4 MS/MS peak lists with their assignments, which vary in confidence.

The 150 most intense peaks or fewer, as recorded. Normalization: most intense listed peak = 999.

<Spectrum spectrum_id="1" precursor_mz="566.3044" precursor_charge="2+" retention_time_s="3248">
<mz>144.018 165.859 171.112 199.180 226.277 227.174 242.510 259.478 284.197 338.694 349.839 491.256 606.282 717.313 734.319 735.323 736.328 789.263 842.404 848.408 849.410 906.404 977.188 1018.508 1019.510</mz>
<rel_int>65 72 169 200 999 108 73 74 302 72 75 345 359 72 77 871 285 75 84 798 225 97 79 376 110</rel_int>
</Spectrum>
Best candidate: LGIIEDTTNR
Confidence in the match: 99%
Lower-ranked matches: nothing close
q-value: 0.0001
Annotated peaks: b2 171.112, II-CO internal 199.180, II internal 227.174, b3 284.197, y4 491.256, y5 606.282, y6-H2O 717.313, y6 735.323, y6 M+1 736.328, y7 848.408, y7 M+1 849.410, y9 1018.508, y9 M+1 1019.510

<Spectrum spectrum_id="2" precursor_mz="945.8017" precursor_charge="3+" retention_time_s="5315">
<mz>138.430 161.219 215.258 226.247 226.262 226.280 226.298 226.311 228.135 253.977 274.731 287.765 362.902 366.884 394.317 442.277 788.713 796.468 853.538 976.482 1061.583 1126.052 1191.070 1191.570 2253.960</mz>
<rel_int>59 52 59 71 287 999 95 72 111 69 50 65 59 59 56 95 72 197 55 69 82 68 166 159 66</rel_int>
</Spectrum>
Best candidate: LNLNPAFDTADSEGLTDQHPGSLPLGR
Confidence in the match: 60%
Lower-ranked matches: nothing close
Annotated peaks: b2 228.135, y4 442.277, y8 796.468, y10 1061.583, y23 2+ 1191.070, y23 2+ M+1 1191.570

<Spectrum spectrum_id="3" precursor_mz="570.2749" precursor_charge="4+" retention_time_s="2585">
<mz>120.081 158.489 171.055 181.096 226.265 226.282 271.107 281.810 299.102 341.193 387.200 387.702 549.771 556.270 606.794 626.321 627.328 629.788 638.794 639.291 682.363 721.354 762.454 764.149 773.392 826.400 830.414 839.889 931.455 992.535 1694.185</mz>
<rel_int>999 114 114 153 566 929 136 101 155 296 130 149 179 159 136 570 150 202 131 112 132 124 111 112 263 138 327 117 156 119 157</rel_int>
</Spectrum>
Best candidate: M(ox)PYAGRPPM(ox)AATATGFGEVHGK
Confidence in the match: 90%
Lower-ranked matches: nothing close
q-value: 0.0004
Annotated peaks: immonium F 120.081, b2-CH4SO 181.096, y3 341.193, y7 2+ 387.200, y6 626.321, y6 M+1 627.328, b12-H2O 2+ 629.788, b12 2+ 638.794, b12 2+ M+1 639.291, y7 773.392, y8 830.414, y9 931.455

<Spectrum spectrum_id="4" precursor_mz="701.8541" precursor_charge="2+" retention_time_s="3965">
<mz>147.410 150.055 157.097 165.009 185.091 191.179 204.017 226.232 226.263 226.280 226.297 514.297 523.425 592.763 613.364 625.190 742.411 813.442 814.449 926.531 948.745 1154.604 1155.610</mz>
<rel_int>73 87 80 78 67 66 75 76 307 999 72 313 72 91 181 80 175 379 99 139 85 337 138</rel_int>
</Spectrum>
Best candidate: TM(ox)GGNLAEVPELR
Confidence in the match: 99%
Lower-ranked matches: nothing close
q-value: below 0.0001
Annotated peaks: b2-CH4SO 185.091, y4 514.297, y5 613.364, y6 742.411, y7 813.442, y7 M+1 814.449, y8 926.531, y11 1154.604, y11 M+1 1155.610

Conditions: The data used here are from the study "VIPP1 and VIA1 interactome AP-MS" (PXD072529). Species in the dataset: Synechocystis sp. PCC 6803 and Chlamydomonas reinhardtii. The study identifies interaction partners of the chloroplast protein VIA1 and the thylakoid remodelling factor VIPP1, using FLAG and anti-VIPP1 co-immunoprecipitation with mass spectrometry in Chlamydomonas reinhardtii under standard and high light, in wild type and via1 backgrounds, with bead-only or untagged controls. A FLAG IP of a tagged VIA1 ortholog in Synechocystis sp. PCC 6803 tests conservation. The protein sample was treated with trypsin for digestion. Spectra were acquired by HCD fragmentation.